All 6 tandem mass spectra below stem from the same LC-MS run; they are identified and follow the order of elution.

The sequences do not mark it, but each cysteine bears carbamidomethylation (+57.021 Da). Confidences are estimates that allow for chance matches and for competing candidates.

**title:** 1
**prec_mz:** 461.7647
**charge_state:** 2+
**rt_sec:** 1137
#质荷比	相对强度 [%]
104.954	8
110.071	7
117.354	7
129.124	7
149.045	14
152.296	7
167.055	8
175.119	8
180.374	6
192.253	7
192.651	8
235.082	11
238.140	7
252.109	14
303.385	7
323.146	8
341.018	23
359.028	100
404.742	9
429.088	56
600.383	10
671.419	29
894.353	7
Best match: NHAVVINR (confident, 98%)
Precursor neutral mass: 921.515 Da
Peak identities:
175.119,y(1) +R
600.383,y(5)
671.419,y(6) +A
404.742,y(7)^2 +H
252.109,b(2) +NH
323.146,b(3) +A
235.082,b(2)-NH3
110.071,immonium H

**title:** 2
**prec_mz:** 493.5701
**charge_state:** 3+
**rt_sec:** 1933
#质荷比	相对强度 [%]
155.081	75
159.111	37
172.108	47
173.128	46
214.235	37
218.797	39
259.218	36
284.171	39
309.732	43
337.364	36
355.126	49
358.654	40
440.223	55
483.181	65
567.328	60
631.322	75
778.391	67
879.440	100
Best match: QAGDEVTFSIM[Oxidation]HK (fairly confident, 90%)
Precursor neutral mass: 1477.688 Da
Peak identities:
284.171,y(2) +HK
631.322,y(5) +SIM[Oxidation]
778.391,y(6) +F
879.440,y(7) +T
440.223,y(7)^2
567.328,y(5)-CH4SO
355.126,b(4)-NH3
483.181,b(5)-H2O
172.108,a(2)

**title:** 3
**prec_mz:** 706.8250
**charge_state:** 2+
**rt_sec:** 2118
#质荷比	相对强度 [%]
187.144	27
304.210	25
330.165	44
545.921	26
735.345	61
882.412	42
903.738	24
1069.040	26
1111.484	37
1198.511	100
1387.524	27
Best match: ITSGGDFMTEAQR (fairly confident, 90%)
Precursor neutral mass: 1411.635 Da
Peak identities:
735.345,y(6)
882.412,y(7) +F
1111.484,y(10) +GGD
1198.511,y(11) +S
187.144,a(2)

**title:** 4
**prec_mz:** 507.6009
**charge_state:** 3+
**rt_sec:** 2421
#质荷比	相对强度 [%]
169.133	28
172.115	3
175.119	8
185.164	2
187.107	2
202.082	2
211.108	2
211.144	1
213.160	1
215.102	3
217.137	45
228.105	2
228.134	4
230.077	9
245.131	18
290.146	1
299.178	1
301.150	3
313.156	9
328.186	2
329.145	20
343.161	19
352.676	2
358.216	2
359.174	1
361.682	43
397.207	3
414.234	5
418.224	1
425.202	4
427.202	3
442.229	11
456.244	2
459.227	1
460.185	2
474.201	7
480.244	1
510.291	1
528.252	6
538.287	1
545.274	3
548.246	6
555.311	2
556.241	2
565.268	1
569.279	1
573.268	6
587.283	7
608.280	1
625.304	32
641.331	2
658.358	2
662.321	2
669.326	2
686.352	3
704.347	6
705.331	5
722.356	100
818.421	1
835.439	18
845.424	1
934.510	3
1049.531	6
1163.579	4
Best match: IMINDVLPPTHDR (confident, 99%)
Precursor neutral mass: 1519.781 Da
Peak identities:
175.119,y(1) +R
290.146,y(2) +D
427.202,y(3) +H
528.252,y(4) +T
625.304,y(5) +P
313.156,y(5)^2
722.356,y(6) +P
361.682,y(6)^2
835.439,y(7) +L
418.224,y(7)^2
934.510,y(8) +V
1049.531,y(9) +D
1163.579,y(10) +N
245.131,b(2) +IM
358.216,b(3) +I
587.283,b(5) +ND
686.352,b(6) +V
608.280,y(5)-NH3
705.331,y(6)-NH3
352.676,y(6)-H2O^2
818.421,y(7)-NH3
569.279,b(5)-H2O
669.326,b(6)-NH3
217.137,a(2)
658.358,a(6)
185.164,int(VL-CO)
187.107,int(DV-CO)
202.082,int(ND-CO)
211.144,int(LP)
213.160,int(VL)
215.102,int(DV)
228.134,int(IN)
230.077,int(ND)
328.186,int(DVL)
329.145,int(NDV)
343.161,int(IND)
359.174,int(MIN)
442.229,int(INDV)
474.201,int(MIND)
548.246,int(PPTHD)

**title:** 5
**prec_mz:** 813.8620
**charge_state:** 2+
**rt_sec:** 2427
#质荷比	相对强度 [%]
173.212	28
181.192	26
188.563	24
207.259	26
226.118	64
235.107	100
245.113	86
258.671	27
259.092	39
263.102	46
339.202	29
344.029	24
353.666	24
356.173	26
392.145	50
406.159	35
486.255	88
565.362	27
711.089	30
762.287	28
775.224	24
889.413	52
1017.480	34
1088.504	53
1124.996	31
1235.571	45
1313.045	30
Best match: DFEFAQSQFEHNK (fairly confident, 90%)
Precursor neutral mass: 1625.709 Da
Peak identities:
889.413,y(7)
1017.480,y(8) +Q
1088.504,y(9) +A
1235.571,y(10) +F
263.102,b(2) +DF
392.145,b(3) +E
235.107,a(2)

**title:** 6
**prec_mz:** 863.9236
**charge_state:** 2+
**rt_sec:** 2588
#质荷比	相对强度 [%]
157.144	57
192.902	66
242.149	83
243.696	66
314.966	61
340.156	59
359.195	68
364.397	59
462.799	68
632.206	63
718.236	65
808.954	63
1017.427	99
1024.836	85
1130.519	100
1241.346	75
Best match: LQQQVINWAGDDPDK (fairly confident, 90%)
Precursor neutral mass: 1725.833 Da
Peak identities:
359.195,y(3) +PDK
1017.427,y(9)
1130.519,y(10) +I
242.149,b(2) +LQ

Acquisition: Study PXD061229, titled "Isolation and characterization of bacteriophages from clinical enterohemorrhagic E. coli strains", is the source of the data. Eight temperate bacteriophages isolated from clinical enterohemorrhagic E. coli isolates were characterized by genome sequencing, electron microscopy and receptor identification. Proteomics of CsCl-purified phage particles confirmed which predicted phage proteins are present in the virions. Each run is one purified phage. Phages purified on CsCl gradient, dialyzed, acetone precipitated, urea denatured, reduced/alkylated, C18 SPE cleanup, overnight trypsin digestion; nano-LC on C18 EasySpray column, 90 min gradient, DDA on Orbitrap Fusion Lumos. Sample conditions: organism: Escherichia phage; strain: phi346; material: CsCl-purified phage particles; shiga toxin gene: stx2a present. Enzyme: trypsin. Instrument: Orbitrap Fusion Lumos (fragmentation by HCD).